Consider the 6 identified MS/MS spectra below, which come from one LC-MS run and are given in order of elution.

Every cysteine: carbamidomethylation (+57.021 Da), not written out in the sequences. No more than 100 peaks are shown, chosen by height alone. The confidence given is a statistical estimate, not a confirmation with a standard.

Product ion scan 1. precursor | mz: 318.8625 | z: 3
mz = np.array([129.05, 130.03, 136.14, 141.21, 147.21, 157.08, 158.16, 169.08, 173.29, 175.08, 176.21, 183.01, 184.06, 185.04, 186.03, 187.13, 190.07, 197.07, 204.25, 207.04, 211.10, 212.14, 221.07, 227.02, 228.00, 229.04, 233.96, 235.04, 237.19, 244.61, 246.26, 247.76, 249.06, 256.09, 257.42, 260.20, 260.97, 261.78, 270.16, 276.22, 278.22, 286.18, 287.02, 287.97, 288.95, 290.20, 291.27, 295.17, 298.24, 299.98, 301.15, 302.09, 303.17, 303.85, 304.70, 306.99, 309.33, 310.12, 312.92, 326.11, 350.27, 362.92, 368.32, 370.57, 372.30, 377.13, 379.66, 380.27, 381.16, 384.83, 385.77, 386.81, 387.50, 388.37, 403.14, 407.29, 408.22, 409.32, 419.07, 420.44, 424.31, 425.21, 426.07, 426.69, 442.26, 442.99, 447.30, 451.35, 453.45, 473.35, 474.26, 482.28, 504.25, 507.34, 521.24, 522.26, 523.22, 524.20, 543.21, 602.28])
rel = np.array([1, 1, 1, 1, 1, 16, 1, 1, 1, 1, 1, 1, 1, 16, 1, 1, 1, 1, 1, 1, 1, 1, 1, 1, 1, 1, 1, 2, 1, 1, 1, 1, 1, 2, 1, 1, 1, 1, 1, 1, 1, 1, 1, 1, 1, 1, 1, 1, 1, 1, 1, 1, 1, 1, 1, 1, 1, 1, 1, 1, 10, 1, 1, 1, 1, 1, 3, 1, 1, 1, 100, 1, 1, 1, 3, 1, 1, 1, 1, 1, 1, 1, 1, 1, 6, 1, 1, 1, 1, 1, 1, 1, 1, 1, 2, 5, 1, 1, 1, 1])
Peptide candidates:
#1 ALAPEAVKR [highly likely, 90%]
Matched intensity: 78%; Bond coverage: 3 of 8
Ion assignments:
157.08,a(2) or y(1)-H2O
185.04,b(2)
256.09,b(3)
350.27,y(6)²⁺
385.77,y(7)²⁺
442.26,y(8)²⁺

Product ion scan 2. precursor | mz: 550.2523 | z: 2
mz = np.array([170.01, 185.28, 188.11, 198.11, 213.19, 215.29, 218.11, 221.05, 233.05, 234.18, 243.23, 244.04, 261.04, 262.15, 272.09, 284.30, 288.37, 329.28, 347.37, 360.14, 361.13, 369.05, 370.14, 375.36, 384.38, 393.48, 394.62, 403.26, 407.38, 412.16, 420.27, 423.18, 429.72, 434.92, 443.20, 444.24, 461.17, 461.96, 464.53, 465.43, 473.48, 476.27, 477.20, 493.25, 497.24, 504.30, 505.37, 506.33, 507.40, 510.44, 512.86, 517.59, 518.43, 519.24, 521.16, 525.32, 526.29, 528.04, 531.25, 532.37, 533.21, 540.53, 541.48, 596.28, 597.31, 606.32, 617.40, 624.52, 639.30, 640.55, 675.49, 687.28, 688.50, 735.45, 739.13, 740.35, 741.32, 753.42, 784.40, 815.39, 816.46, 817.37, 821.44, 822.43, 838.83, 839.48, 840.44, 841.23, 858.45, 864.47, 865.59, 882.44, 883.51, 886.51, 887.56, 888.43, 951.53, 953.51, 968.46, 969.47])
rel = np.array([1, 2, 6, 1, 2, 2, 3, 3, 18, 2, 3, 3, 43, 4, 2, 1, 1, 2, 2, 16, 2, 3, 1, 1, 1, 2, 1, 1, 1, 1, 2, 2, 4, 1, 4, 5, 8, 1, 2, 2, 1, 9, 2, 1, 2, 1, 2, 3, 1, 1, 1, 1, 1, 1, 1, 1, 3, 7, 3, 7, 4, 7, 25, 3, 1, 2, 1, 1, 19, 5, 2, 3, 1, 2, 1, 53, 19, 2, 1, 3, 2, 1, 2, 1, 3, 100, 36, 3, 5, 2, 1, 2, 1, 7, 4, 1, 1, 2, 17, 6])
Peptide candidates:
#1 MEVTYEEAK [almost certain, 99%]
Matched intensity: 69%; Bond coverage: 6 of 8
Ion assignments:
218.11,y(2)
233.05,a(2)
243.23,b(2)-H2O
261.04,b(2)
360.14,b(3)
361.13,b(3)+i
443.20,b(4)-H2O
461.17,b(4)
476.27,y(4)
477.20,y(4)+i
541.48,precursor-H2O²⁺
596.28,a(5)
606.32,b(5)-H2O
639.30,y(5)
740.35,y(6)
741.32,y(6)+i
821.44,y(7)-H2O
839.48,y(7)
840.44,y(7)+i
968.46,y(8)
969.47,y(8)+i

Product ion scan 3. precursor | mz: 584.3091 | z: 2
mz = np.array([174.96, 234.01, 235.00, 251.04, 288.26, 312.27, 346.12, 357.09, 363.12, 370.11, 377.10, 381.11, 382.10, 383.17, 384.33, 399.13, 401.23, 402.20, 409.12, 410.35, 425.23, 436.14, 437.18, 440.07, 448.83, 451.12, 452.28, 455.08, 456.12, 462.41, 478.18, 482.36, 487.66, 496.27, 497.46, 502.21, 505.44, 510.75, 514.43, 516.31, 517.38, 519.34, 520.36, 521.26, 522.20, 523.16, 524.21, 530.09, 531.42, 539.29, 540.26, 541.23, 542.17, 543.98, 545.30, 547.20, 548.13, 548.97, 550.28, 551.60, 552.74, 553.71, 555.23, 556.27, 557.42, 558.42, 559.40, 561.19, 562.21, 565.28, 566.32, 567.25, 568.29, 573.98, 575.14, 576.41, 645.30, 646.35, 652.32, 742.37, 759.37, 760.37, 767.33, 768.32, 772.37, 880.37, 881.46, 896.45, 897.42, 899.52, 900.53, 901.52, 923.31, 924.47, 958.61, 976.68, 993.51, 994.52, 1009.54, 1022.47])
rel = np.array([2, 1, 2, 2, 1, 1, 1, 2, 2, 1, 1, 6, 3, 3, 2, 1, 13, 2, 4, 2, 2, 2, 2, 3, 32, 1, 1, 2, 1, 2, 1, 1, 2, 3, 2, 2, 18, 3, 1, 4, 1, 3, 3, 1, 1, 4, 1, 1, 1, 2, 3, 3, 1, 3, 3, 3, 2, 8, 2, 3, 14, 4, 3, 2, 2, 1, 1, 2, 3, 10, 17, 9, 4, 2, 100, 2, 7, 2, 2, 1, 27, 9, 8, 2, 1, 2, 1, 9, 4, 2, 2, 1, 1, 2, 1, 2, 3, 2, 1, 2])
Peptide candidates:
#1 ASLHNEDLIR [almost certain, 99%]
Matched intensity: 60%; Bond coverage: 9 of 9
Ion assignments:
174.96,y(1)
381.11,a(4)
383.17,y(3)-H2O
401.23,y(3)
402.20,y(3)+i
409.12,b(4)
448.83,y(7)²⁺
505.44,y(8)²⁺
516.31,y(4)
517.38,y(4)+i
523.16,b(5)
524.21,b(5)+i
548.97,y(9)²⁺
575.14,precursor-H2O²⁺
645.30,y(5)
646.35,y(5)+i
759.37,y(6)
760.37,y(6)+i
767.33,b(7)
768.32,b(7)+i
880.37,b(8)
881.46,b(8)+i
896.45,y(7)
897.42,y(7)+i
993.51,b(9)
994.52,b(9)+i

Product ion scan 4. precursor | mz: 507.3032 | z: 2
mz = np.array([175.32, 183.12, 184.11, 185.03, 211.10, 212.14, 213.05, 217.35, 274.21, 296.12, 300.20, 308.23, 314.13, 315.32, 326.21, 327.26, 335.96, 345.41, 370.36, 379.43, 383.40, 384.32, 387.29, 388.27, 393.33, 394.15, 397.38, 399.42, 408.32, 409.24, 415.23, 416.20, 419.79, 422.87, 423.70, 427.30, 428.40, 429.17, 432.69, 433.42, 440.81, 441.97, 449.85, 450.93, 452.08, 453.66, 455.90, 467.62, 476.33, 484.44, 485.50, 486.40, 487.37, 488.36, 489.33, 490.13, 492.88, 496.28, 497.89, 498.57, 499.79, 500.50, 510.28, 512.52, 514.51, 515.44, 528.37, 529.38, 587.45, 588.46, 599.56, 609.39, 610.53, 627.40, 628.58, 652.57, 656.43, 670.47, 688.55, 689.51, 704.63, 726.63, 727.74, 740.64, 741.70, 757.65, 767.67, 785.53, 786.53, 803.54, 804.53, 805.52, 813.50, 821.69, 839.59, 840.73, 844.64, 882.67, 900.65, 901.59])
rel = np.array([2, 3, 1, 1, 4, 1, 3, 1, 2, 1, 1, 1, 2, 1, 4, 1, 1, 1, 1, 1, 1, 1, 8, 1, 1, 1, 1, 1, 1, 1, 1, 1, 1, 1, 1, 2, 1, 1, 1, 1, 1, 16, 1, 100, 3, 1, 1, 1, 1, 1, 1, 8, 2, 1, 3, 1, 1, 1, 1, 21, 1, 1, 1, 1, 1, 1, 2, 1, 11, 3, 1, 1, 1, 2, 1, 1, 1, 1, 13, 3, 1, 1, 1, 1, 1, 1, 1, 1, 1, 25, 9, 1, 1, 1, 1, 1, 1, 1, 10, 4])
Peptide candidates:
#1 LPDTTVIVR [almost certain, 99%]
Matched intensity: 83%; Bond coverage: 6 of 8
Ion assignments:
183.12,a(2)
211.10,b(2)
326.21,b(3)
387.29,y(3)
388.27,y(3)+i
427.30,b(4)
428.40,b(4)+i
441.97,y(8)-H2O²⁺
450.93,y(8)²⁺
486.40,y(4)
487.37,y(4)+i
498.57,precursor-H2O²⁺
587.45,y(5)
588.46,y(5)+i
627.40,b(6)
628.58,b(6)+i
688.55,y(6)
689.51,y(6)+i
803.54,y(7)
804.53,y(7)+i
900.65,y(8)
901.59,y(8)+i

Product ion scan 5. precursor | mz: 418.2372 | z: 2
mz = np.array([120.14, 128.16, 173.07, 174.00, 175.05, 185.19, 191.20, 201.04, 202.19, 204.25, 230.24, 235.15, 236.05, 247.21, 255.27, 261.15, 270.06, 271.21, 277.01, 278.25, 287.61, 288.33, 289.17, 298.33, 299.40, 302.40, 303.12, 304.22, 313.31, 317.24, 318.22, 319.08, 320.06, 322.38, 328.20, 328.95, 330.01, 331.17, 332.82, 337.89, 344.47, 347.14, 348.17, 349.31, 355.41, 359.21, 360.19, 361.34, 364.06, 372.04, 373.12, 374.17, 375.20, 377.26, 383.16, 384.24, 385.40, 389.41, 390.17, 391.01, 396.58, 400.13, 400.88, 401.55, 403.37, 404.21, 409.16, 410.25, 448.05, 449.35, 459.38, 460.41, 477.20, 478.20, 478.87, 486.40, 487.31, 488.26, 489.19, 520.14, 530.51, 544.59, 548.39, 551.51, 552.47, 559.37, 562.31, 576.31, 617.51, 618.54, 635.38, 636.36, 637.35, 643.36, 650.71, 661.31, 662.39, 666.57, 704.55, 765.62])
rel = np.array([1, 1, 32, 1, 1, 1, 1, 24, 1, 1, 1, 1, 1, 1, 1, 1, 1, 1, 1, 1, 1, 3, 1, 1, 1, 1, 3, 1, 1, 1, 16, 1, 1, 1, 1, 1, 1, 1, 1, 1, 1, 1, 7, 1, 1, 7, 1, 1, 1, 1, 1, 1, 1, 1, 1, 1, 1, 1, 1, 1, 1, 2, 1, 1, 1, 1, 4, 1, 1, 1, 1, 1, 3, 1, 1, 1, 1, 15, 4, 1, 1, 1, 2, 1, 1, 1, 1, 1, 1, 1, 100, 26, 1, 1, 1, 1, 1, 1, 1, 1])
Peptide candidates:
#1 SLFEALR [almost certain, 99%]
Matched intensity: 85%; Bond coverage: 4 of 6
Ion assignments:
173.07,a(2)
201.04,b(2)
288.33,y(2)
318.22,y(5)²⁺
348.17,b(3)
359.21,y(3)
360.19,y(3)+i
409.16,precursor-H2O²⁺
477.20,b(4)
478.20,b(4)+i
488.26,y(4)
489.19,y(4)+i
635.38,y(5)
636.36,y(5)+i

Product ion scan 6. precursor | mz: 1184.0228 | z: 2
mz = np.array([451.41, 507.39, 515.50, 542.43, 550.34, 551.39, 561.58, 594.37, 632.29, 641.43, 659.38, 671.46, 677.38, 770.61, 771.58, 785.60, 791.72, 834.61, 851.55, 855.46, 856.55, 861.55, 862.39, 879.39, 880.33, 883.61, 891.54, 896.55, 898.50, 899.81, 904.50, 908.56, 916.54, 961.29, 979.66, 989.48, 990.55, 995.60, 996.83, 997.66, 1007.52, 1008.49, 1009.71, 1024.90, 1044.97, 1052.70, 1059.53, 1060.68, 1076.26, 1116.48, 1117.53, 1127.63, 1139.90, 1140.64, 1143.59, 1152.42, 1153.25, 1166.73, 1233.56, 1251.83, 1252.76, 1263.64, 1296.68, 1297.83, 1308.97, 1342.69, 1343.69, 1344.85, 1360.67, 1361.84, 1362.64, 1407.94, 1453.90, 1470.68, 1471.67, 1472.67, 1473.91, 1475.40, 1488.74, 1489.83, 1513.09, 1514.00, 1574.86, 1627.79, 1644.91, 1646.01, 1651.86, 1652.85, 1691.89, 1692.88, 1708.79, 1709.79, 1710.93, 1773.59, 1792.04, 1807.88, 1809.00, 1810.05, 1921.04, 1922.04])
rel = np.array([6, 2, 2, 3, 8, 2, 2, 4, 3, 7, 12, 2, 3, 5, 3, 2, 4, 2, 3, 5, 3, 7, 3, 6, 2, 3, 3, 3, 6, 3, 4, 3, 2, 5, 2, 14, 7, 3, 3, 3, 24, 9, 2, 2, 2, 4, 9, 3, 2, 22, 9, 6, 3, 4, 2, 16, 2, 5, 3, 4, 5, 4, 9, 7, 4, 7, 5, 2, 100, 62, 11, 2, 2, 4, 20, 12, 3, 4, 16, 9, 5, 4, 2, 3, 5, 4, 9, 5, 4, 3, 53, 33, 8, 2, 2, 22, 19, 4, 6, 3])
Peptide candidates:
#1 GCTGAIVGYQPFGGFNM[Oxidation]SGTDSK [almost certain, 99%]
Matched intensity: 68%; Bond coverage: 12 of 22
Ion assignments:
507.39,y(5)
542.43,b(6)-H2O
594.37,y(6)
641.43,b(7)-H2O
659.38,b(7)
851.55,a(9)
855.46,y(8)
856.55,y(8)+i
861.55,b(9)-H2O
862.39,b(9)-H2O+i
879.39,b(9)
880.33,b(9)+i
904.50,y(17)²⁺
989.48,b(10)-H2O
1007.52,b(10)
1008.49,b(10)+i
1059.53,y(10)
1060.68,y(10)+i
1116.48,y(11)
1117.53,y(11)+i
1233.56,b(12)-H2O
1263.64,y(12)
1342.69,y(13)-H2O
1360.67,y(13)
1361.84,y(13)+i
1470.68,y(14)-H2O
1471.67,y(14)-NH3
1472.67,y(14)-NH3+i
1488.74,y(14)
1489.83,y(14)+i
1651.86,y(15)
1652.85,y(15)+i
1708.79,y(16)
1709.79,y(16)+i
1807.88,y(17)
1809.00,y(17)+i
1921.04,y(18)
1922.04,y(18)+i

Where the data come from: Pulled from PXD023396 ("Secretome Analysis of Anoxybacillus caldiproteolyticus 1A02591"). In terms of species, the sample is from Thermaerobacillus caldiproteolyticus. Secreted proteases of a thermophilic deep-sea hydrothermal vent bacterium were surveyed to understand its role in organic nitrogen degradation. The strain was grown in casein medium and the culture supernatant proteome was analysed in a single run. Recorded for this sample: strain: 1A02591; material: culture supernatant (secretome); medium: casein medium (0.3% casein, 0.2% yeast extract, artificial seawater, pH 7.5); time: 12 h growth at 55°C; extract: TCA/acetone precipitated proteins, trypsin digest; genome: JAEILW000000000. Enzyme used for proteolysis: trypsin. Recorded with CID fragmentation (instrument: LTQ Orbitrap Elite). Low-resolution MS/MS; allow 0.5 m/z on fragment masses.